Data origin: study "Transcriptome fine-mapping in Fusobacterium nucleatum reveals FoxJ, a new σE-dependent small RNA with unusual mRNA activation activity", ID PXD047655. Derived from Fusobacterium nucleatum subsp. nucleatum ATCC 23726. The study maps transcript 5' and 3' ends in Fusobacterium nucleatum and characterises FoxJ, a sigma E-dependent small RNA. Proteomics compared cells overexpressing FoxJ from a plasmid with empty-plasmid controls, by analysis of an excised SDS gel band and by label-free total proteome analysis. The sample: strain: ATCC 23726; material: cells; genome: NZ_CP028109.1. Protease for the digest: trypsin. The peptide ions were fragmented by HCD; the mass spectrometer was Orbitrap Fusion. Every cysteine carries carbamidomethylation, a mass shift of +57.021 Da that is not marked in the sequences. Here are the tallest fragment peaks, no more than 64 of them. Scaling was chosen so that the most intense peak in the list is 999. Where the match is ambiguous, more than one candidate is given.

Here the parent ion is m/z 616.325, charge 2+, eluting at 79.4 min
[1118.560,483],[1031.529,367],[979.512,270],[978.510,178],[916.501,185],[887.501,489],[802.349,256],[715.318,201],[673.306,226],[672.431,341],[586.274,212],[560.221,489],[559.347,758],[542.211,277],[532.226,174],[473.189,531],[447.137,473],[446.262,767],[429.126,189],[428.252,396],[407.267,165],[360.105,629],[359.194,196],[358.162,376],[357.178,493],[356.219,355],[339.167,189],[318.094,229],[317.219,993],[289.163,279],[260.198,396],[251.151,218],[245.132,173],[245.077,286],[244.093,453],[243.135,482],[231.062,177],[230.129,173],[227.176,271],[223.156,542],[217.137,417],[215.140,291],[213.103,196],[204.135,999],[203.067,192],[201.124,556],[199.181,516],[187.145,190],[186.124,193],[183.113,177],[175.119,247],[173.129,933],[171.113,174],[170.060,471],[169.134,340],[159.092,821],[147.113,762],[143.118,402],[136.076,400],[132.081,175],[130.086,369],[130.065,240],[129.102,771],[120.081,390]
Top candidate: LSDDEIIEIGK
Match confidence: 0.99
Mods: none
Intensity explained: 52%
Backbone bonds with an ion: 9 of 10
From protein: CBS domain protein (HMPREF0397_0486, D5RBA1)
Position in protein: 162-172
Peak labels:
y1 147.11
y2 204.14
y3 317.22
y4 446.26
y5 559.35
y6 672.43
y8 916.50
y9 1031.53
y10 1118.56
b2 201.12
b5 560.22
b6 673.31
y1-H2O 129.10
y1-NH3 130.09
y2-H2O 186.12
y4-H2O 428.25
b2-H2O 183.11
b5-H2O 542.21
a2 173.13
a5 532.23
internal SDD 318.09
internal EII 356.22
internal DEI 358.16
internal DDE 360.11
internal SDDE 447.14
internal DDEI 473.19